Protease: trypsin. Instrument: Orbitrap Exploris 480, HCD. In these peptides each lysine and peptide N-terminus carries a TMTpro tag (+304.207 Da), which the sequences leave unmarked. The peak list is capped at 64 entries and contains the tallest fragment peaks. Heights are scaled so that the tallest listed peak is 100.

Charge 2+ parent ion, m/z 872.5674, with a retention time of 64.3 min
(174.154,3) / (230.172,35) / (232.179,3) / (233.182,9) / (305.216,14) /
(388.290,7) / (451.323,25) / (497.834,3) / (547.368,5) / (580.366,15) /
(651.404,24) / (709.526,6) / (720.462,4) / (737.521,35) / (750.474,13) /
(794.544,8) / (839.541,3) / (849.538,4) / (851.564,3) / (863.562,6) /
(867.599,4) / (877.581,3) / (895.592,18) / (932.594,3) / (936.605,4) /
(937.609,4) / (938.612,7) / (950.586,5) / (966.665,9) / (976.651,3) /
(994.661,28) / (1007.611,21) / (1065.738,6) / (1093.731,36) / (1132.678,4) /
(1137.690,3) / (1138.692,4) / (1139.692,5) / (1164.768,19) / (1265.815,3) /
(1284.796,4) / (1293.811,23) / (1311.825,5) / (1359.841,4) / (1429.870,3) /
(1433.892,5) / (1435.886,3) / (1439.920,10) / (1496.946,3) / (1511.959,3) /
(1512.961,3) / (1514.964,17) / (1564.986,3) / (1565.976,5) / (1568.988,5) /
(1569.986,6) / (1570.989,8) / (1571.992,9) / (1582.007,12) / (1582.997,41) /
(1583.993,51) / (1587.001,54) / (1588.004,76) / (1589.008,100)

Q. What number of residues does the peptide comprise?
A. Residue count: 8.

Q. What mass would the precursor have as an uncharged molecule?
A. The calculation (m/z − 1.00728) × 2 returns 1743.120 Da.

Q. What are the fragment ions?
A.
451.323 → y1+
580.366 → y2+
651.404 → y3+
750.474 → y4+
849.538 → y5+
950.586 → y6+
1007.611 → y7+
737.521 → b1+
794.544 → b2+
895.592 → b3+
994.661 → b4+
497.834 → b4++
1093.731 → b5+
547.368 → b5++
1164.768 → b6+
1293.811 → b7+
877.581 → b3-H2O+
976.651 → b4-H2O+
709.526 → a1+
867.599 → a3+
966.665 → a4+
1065.738 → a5+
1265.815 → a7+
863.562 → parent-H2O++
305.216 → whole tag

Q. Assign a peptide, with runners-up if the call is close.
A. KGTVVAEK (prob. 0.99)

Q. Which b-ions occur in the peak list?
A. b1, b2, b3, b4, b5, b6 and b7.